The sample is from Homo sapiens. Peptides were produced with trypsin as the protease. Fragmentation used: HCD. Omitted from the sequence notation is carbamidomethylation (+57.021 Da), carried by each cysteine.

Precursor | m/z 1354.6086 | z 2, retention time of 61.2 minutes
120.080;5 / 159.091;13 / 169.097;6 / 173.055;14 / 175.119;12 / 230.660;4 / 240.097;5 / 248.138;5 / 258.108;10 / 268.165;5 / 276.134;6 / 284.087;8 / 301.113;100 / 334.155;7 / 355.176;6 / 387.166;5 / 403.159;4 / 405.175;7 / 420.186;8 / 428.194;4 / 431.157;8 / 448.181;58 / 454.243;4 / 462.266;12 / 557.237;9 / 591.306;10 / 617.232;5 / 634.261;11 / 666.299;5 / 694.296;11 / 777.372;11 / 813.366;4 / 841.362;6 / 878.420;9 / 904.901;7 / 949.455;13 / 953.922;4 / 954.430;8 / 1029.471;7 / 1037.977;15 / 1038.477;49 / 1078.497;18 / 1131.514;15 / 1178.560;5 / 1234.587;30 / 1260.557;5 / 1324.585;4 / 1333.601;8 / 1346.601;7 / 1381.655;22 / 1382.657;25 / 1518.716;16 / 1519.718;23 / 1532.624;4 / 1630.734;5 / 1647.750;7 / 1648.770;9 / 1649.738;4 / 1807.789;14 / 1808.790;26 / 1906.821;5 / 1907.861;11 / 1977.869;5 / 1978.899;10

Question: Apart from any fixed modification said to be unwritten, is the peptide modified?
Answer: Yes. What should be reported: carbamylation on the N-terminus.

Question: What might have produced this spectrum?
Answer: [+43.0058]-EQFWPAVCEHFGVEATGEESSIR
Match confidence: near certain, 99%

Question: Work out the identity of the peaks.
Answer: 120.080 imm F, 159.091 imm W, 169.097 PA internal, 173.055 b(1), 175.119 y(1), 248.138 QF-CO internal, 268.165 PAV internal, 276.134 QF internal, 284.087 b(2)-NH3, 301.113 b(2), 334.155 FW internal, 355.176 WPA internal, 420.186 a(3), 428.194 PAVC internal, 431.157 b(3)-NH3, 448.181 b(3), 454.243 WPAV internal, 462.266 y(4), 557.237 PAVCE internal, 591.306 y(5), 617.232 b(4)-NH3, 634.261 b(4), 694.296 PAVCEH internal, 777.372 y(7), 878.420 y(8), 949.455 y(9), 1029.471 y(19)-NH3^2, 1037.977 y(19)^2, 1078.497 y(10), 1234.587 y(12), 1381.655 y(13), 1382.657 y(13) M+1, 1518.716 y(14), 1519.718 y(14) M+1, 1647.750 y(15), 1807.789 y(16), 1808.790 y(16) M+1

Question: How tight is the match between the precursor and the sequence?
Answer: The m/z should be 1354.6059 in theory, so the error is +2.0 ppm.